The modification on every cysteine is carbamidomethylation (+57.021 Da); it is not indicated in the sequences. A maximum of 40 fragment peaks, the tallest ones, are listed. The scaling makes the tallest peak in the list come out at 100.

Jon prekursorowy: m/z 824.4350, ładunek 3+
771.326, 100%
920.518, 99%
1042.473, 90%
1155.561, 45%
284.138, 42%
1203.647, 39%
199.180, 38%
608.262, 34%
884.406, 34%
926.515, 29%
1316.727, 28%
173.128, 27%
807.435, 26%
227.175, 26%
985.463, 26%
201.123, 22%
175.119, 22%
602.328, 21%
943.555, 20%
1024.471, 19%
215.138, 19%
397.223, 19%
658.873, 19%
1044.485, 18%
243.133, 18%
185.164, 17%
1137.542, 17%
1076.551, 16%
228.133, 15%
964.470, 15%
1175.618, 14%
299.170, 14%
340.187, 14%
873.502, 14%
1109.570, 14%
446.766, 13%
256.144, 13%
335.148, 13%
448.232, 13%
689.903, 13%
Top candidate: LLEISGHGIPWLLGTLYCLCR 99%
Monoisotopic mass: 2470.2865 Da
Precursor mass error: -1.3 ppm
Matched intensity: 79%
Cleavages seen: 13 of 20
Neutral mass: 2470.283 Da
Order taken from the database: E3-G8, P10-W11
Annotation: int IS-CO (173.128), y1 (175.119), a2 (199.180), int IS (201.123), int TL (215.138), b2 (227.175), int LE (243.133), int PW-CO (256.144), int PW (284.138), y2 (335.148), int IPW (397.223), y3 (448.232), b11 2+ (602.328), y4 (608.262), b12 2+ (658.873), y5 (771.326), b8 (807.435), y6 (884.406), b9 (920.518), y7 (985.463), y8-H2O (1024.471), y8 (1042.473), y9-H2O (1137.542), y9 (1155.561), b11 (1203.647), b12 (1316.727)

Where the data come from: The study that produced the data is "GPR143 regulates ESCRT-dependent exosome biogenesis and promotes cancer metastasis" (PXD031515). Biological source: Homo sapiens. Acquisition was done on Q Exactive.